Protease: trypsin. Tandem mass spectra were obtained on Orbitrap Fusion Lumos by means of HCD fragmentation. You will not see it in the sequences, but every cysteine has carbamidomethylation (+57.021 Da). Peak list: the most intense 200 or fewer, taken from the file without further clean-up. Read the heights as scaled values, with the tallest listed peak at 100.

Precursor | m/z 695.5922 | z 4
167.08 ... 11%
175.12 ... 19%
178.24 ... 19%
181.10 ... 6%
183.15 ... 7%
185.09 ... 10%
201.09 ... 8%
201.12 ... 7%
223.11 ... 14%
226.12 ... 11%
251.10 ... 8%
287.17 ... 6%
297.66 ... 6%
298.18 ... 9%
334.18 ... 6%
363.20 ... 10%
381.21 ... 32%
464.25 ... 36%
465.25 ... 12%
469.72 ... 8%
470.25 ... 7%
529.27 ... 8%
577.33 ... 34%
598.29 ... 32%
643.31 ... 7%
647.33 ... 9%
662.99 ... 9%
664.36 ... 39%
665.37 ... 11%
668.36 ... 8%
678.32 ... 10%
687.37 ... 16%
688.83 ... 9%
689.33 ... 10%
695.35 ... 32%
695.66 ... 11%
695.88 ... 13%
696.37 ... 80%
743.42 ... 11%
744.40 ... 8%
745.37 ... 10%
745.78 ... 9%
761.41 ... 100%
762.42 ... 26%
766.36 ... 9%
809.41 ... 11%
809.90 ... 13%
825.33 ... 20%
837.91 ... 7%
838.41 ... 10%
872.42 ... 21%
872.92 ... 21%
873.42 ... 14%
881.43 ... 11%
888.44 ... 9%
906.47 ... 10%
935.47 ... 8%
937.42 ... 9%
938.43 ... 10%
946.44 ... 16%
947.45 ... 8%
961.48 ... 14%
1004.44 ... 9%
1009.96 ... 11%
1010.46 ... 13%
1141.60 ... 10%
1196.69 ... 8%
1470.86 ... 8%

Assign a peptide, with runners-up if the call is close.
LRS[Phospho]MQELSTLHIQGSEQPSLTTSR, confident

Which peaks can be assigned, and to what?
761.41  y7
664.36  y6
464.25  y4
577.33  y5
381.21  y7++
762.42  y7 M+1
872.92  b15-H2O++ M+1
872.42  b15-H2O++
825.33  b6
175.12  y1
873.42  b15-H2O++ M+2
1010.46  b17++ M+1
465.25  y4 M+1
809.41  b13++
743.42  y7-H2O
1009.96  b17++
167.08  internal PS-H2O
881.43  b15++
363.20  y3
838.41  b14++ M+1
938.43  b7
745.37  b12++
689.33  b11++ M+1
1141.60  b10-H3PO4
185.09  internal PS
647.33  y6-NH3
688.83  b11++
298.18  internal PSL
937.42  b16-NH3++
469.72  b7++
744.40  y7-NH3
837.91  b14++
470.25  b4-H3PO4
201.12  internal LS

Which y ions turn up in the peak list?
y1, y3, y4, y5, y6 and y7.

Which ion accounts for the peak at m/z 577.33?
It is y5 at m/z 577.33: the last 5 residues (LTTSR), charge 1+.